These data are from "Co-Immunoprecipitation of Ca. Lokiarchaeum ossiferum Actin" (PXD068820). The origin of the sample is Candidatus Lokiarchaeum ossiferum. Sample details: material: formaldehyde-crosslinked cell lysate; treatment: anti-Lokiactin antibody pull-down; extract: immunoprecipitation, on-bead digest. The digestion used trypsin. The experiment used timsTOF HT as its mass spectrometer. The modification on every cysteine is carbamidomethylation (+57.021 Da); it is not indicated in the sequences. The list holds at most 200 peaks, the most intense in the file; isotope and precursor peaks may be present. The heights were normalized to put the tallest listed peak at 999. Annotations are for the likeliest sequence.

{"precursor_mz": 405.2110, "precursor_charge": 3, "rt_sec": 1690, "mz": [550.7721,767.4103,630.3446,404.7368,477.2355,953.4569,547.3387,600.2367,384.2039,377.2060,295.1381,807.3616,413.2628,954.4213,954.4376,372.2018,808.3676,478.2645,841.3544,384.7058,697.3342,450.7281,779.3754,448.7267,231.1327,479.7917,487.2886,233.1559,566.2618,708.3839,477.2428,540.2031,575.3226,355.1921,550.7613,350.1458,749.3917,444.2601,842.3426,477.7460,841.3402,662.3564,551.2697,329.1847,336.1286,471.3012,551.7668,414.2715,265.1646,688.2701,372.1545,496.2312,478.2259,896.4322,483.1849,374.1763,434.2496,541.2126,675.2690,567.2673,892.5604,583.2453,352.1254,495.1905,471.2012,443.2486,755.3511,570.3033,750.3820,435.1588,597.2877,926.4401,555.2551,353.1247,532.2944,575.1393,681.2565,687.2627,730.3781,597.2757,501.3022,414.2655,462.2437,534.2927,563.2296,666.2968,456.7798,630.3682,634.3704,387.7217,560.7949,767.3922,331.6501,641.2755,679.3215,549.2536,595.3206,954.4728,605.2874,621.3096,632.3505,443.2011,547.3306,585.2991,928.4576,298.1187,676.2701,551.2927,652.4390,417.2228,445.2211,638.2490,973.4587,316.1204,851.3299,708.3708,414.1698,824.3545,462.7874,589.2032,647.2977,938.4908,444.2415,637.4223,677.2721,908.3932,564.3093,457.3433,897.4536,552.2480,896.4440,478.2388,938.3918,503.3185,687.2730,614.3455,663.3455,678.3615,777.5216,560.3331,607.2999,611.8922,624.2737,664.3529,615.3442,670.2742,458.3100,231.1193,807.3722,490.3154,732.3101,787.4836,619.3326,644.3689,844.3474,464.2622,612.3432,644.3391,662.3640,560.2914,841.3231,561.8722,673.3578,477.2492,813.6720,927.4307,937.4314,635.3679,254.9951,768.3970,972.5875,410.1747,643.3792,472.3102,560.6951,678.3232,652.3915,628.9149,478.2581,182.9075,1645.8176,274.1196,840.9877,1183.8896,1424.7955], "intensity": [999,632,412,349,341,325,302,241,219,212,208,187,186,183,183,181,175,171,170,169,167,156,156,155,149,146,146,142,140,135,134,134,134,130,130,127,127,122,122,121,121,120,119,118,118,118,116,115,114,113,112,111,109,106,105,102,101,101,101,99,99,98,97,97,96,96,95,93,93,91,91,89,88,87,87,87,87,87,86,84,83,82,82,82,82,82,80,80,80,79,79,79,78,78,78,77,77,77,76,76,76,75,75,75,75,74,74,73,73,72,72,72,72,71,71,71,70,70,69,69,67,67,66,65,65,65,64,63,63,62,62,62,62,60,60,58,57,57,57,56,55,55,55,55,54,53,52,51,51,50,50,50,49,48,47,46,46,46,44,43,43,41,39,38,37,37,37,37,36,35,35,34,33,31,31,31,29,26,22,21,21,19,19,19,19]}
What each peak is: 384.2039 [y_7^2] | 384.7058 [y_7^2 13C] | 414.2715 [y_4] | 448.7267 [y_8^2] | 471.2012 [int(FGEH)] | 477.2355 [y_9^2] | 483.1849 [int(EHES)] | 501.3022 [y_5] | 550.7721 [y_10^2] | 551.2697 [y_10^2 13C] | 551.7668 [y_10^2 13C2] | 566.2618 [b_5-H2O] | 567.2673 [b_5-H2O 13C] | 612.3432 [y_6-H2O] | 630.3446 [y_6] | 749.3917 [y_7-H2O] | 750.3820 [y_7-NH3] | 767.4103 [y_7] | 896.4322 [y_8] | 926.4401 [a_9] | 953.4569 [y_9] | 954.4376 [b_9]
Top hit: IFGEHESPGLK
Match confidence: secure, 99%
Calculated mass: 1212.6139 Da
Mass error: -2.2 ppm
Explained intensity: 25%
Backbone bonds with an ion: 8 of 10
Source protein: Uncharacterized protein (NEF87_002122, A0ABY6HSK3)
Taxon: Candidatus Lokiarchaeum